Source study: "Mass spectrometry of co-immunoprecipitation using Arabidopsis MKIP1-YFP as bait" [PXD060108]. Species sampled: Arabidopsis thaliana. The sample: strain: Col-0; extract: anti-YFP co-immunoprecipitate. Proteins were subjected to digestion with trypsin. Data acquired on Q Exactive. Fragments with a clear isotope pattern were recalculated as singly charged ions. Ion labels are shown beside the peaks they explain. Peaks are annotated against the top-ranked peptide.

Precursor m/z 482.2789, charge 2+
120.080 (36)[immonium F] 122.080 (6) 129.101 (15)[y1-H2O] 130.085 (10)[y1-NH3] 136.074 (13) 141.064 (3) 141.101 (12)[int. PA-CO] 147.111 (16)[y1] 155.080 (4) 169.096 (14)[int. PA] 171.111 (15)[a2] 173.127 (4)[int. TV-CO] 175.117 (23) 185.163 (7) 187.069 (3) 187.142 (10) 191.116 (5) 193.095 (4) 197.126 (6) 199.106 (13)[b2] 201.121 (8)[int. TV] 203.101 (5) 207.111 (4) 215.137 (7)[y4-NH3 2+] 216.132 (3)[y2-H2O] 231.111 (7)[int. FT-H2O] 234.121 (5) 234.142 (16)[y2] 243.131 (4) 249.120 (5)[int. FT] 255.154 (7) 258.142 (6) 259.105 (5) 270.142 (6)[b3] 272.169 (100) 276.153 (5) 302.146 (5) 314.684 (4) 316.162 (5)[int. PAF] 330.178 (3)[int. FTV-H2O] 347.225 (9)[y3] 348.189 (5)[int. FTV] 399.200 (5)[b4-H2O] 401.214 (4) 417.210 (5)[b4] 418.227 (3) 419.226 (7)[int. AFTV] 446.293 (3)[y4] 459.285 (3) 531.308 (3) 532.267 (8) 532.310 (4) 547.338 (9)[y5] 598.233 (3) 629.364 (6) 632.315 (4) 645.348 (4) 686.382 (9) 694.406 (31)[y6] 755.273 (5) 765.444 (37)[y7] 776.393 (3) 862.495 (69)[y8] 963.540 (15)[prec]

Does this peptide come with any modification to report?
No modification to report.

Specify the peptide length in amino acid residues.
9 residues.

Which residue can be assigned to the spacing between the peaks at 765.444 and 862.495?
The difference is 97.051, which corresponds to proline (P), residue mass 97.053.

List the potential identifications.
TPAFTVISK - 99%

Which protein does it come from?
Protein argonaute 4 (AGO4, Q9ZVD5), residues 643 to 651 (not unique: other genes encoding it, 4).

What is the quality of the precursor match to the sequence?
-0.5 ppm, based on a calculated m/z of 482.2791.